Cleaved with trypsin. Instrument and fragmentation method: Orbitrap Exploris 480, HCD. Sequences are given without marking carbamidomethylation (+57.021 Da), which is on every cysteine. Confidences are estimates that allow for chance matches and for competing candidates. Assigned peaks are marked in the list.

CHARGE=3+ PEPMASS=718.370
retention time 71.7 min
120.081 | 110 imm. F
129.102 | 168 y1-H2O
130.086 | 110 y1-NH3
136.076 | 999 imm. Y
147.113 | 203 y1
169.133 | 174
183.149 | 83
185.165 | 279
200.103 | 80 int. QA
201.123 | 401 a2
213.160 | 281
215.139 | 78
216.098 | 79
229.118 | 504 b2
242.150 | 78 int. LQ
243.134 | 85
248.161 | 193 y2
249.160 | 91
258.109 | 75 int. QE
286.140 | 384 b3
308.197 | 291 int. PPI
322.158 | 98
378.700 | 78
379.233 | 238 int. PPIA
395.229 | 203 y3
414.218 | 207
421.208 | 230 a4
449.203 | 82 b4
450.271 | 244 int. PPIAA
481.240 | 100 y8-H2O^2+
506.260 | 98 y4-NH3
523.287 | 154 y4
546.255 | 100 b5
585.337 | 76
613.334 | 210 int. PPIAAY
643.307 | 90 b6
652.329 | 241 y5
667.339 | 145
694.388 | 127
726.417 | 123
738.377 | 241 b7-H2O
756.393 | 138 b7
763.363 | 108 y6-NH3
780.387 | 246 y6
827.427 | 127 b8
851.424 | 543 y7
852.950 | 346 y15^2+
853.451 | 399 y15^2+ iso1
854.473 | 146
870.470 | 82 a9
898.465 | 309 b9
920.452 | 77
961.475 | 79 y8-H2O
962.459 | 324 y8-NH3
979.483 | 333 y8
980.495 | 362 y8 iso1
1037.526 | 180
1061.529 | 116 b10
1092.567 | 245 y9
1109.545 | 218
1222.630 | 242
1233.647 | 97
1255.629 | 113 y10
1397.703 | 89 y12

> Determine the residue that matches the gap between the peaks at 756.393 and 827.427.
The two peaks differ by 71.034; this matches alanine (A), residue mass 71.037.

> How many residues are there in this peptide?
19 amino acid residues.

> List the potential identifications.
VEGYPPIAAYLQAQEQFTK, very strong, 99%

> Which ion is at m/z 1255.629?
m/z 1255.629 = y10; the last 10 residues (YLQAQEQFTK), charge 1+.

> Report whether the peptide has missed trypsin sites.
There are none.

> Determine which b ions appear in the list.
b2, b3, b4, b5, b6, b7, b8, b9 and b10.